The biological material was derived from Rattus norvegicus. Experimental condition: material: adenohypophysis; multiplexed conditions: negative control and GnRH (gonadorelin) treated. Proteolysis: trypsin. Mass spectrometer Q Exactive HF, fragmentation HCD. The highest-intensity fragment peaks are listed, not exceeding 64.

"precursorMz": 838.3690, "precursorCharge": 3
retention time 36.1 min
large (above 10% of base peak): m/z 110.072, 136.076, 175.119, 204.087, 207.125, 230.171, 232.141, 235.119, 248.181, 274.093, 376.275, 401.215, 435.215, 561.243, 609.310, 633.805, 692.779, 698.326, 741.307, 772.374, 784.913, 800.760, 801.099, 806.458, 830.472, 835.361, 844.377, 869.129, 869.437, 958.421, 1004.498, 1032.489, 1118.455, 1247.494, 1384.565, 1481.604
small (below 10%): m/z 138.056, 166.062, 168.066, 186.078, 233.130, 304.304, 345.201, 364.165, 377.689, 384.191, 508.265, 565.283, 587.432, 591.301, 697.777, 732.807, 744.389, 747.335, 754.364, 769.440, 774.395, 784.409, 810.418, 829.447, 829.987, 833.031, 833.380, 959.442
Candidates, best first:
1. [TMT6plex]-DYTYPYPHEC[Carbamidomethyl]NPWC[Carbamidomethyl]PER (very strong)
Mods: a TMT 6/10/11-plex tag on the N-terminus, carbamidomethylation on C10 and carbamidomethylation on C14
Molecular formula: C110[13C]4H154N27[15N]O33S2
Error: +2.9 ppm
Bonds covered: 14 of 16
Protein match: Cysteine-rich secretory protein LCCL domain containing 2 (Crispld2, A0A0G2JUW3)
Protein's organism: Rattus norvegicus
Neutral mass: 2512.085 Da
What each peak is: 175.119 -> y1, 401.215 -> y3, 561.243 -> y4, 747.335 -> y5, 844.377 -> y6, 958.421 -> y7, 1118.455 -> y8, 1247.494 -> y9, 1384.565 -> y10, 692.779 -> y10 2+, 1481.604 -> y11, 741.307 -> y11 2+, 345.201 -> b1, 508.265 -> b2, 609.310 -> b3, 772.374 -> b4, 1032.489 -> b6, 633.805 -> b8 2+, 698.326 -> b9 2+, 835.361 -> b11 2+, 384.191 -> y3-NH3, 591.301 -> b3-H2O, 754.364 -> b4-H2O, 1004.498 -> a6, 207.125 -> int PH-CO, 235.119 -> int PH, 364.165 -> int PHE, 110.072 -> imm H, 136.076 -> imm Y, 230.171 -> cleaved tag